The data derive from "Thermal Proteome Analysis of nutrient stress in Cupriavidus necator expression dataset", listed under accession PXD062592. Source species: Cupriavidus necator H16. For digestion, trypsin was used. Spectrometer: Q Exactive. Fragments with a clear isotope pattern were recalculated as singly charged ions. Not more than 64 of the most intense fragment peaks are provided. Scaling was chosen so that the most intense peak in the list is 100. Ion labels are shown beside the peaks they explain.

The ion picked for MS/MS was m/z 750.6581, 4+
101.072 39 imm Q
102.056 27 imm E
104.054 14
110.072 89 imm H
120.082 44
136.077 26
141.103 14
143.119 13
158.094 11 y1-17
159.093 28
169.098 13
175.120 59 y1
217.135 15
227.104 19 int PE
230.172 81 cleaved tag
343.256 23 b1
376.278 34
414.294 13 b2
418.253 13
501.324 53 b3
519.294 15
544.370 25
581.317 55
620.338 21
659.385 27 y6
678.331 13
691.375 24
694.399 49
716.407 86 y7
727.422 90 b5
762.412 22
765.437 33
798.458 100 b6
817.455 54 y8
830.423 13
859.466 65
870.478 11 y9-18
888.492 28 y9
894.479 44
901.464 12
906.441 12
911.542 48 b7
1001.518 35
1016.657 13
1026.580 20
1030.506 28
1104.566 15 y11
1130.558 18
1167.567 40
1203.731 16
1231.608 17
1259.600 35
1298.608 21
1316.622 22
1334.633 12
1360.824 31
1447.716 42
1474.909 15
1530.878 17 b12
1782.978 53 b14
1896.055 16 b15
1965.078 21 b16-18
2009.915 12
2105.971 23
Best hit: (tmt)-IASPEALQQLLHHDLSEATGGTVQVR, probability 0.95
Bond coverage: 14 of 25
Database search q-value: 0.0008
Protein: NADPH-dependent 7-cyano-7-deazaguanine reductase (queF, Q0KEJ5)
Position in protein: 100-125
Organism: Cupriavidus necator